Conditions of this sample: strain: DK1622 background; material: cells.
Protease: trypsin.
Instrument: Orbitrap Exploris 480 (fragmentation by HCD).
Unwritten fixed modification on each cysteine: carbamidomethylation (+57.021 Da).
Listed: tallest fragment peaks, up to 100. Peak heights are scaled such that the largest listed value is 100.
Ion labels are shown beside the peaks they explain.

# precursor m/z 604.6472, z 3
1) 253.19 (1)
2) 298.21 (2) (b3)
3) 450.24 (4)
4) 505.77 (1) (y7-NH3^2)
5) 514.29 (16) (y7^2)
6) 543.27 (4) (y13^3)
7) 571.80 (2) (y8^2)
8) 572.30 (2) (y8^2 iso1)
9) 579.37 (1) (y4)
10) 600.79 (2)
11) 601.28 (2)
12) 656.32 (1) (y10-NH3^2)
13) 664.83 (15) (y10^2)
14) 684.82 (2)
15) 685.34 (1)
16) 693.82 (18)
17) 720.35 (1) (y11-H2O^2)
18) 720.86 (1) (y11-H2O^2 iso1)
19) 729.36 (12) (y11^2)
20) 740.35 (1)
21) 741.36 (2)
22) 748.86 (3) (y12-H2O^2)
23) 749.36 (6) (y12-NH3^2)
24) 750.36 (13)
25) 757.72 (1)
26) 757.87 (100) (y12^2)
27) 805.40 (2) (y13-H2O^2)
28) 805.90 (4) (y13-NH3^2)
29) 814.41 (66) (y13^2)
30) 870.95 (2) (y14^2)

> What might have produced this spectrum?
ALIGEGEDYREYLRK
P(correct): 99%
Other candidates: none